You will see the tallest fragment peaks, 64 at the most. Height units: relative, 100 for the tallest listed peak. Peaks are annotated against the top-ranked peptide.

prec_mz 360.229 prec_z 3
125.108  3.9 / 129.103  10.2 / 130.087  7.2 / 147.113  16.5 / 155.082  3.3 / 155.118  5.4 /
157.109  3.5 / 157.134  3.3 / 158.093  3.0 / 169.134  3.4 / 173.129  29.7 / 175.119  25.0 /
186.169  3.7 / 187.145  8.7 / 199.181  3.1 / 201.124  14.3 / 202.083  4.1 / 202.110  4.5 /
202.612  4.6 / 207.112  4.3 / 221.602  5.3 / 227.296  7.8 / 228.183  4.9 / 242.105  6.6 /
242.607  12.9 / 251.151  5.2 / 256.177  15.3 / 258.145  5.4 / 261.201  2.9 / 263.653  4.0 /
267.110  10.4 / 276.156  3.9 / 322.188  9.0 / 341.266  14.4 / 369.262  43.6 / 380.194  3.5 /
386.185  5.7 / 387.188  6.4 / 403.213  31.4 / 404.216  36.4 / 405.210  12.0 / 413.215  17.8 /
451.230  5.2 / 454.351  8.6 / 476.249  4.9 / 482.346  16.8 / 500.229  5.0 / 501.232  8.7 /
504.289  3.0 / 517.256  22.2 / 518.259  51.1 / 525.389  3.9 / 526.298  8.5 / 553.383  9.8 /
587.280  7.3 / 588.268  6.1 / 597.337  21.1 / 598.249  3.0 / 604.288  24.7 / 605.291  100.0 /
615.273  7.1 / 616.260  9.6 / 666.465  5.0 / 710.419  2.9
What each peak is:
ion	m/z
y1	147.113
y2	276.156
y3	413.215
y3(2+)	207.112
y4	526.298
y4(2+)	263.653
y5	597.337
y6	710.419
b2	256.177
b3	369.262
b4	482.346
b5	553.383
b6	666.465
y1-H2O	129.103
y1-NH3	130.087
y2-H2O	258.145
a2	228.183
a3	341.266
a4	454.351
a5	525.389
internal ALH	322.188
internal LHE	380.194
internal ALHE	451.230
ID: RVLIALHEK
How sure: confident, 99%
Modifications: none; Monoisotopic mass: 1077.6659 Da; Explained intensity: 32%

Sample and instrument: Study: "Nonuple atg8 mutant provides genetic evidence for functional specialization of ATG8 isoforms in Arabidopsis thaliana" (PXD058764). The sample is from Arabidopsis thaliana. Experimental condition: strain: Col-0; material: seedlings, 7-day-old; extract: streptavidin pull-down of biotinylated proteins, on-bead trypsin digest. Protein digestion was performed with trypsin. Fragment spectra were generated by HCD and measured on Orbitrap Exploris 480.